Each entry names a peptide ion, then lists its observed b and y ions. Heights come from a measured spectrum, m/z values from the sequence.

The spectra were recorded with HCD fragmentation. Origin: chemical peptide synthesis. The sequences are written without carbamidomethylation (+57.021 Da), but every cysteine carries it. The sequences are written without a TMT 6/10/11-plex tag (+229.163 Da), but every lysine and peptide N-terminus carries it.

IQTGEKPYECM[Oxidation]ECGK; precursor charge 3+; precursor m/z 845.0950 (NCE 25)
343.254 0.600 b1 / 433.297 0.200 y2 / 471.313 0.200 b2 / 558.345 1.000 b6 2+
593.328 0.400 y3 / 688.403 0.200 b8 2+ / 722.370 0.200 y4 / 752.924 0.800 b9 2+
758.425 0.400 b5 / 832.940 0.200 b10 2+ / 888.430 0.400 y10 2+ / 970.979 0.200 b12 2+
1029.437 0.200 y6 / 1050.994 0.200 b13 2+ / 1096.015 0.400 y14 2+

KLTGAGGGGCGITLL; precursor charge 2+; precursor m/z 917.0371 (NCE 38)
245.186 0.040 y2 / 522.334 0.060 b7 2+ / 550.845 0.090 b8 2+ / 579.356 0.120 b9 2+
587.428 0.140 b1 / 659.371 0.490 b10 2+ / 687.882 1.000 b11 2+ / 700.512 0.070 b2
744.424 0.220 b12 2+ / 794.948 0.110 b13 2+ / 801.560 0.060 b3 / 851.490 0.010 b14 2+
858.581 0.050 b4 / 929.618 0.070 b5 / 986.640 0.040 b6 / 1043.661 0.040 b7
1100.683 0.040 b8 / 1157.704 0.050 b9 / 1317.735 0.030 b10 / 1374.756 0.090 b11
1487.840 0.010 b12

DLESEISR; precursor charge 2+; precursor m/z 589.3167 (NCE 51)
175.119 0.900 y1 / 262.151 0.190 y2 / 345.197 1.000 b1 / 375.235 0.220 y3
458.281 0.450 b2 / 504.278 0.030 y4 / 587.324 0.770 b3 / 591.310 0.140 y5
674.356 0.400 b4 / 720.352 0.030 y6 / 803.398 0.180 b5 / 833.436 0.140 y7